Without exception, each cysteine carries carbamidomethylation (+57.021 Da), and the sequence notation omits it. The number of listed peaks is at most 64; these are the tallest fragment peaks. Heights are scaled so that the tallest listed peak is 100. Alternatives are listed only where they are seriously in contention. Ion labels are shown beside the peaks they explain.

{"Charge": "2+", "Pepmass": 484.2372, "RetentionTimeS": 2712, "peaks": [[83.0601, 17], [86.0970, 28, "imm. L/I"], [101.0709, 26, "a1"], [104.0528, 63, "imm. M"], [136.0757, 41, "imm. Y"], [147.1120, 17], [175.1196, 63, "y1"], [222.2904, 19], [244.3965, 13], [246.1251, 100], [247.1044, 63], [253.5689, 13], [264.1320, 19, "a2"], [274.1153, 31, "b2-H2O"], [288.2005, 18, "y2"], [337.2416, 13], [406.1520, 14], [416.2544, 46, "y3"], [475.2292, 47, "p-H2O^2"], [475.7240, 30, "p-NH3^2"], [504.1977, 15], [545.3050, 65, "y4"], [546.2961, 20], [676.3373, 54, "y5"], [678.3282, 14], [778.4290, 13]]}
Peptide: QYMEQIR 0.99
Mods: none
Formula: C41H66N12O13S
Theoretical neutral mass: 966.4593 Da
Error: +0.6 ppm
Intensity explained: 62%
Bond coverage: 5 of 6
Stretches of unproven order: Q1-Y2

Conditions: The study's record names Streptococcus pneumoniae TIGR4 and Streptococcus pneumoniae D39. The sample: strain: D39; genotype: wild type; material: cell lysate; extract: size-exclusion fractions 4-5, >10 kDa, SDS-PAGE band. Enzymatic digestion was performed using trypsin. Instrument of acquisition: Q Exactive HF.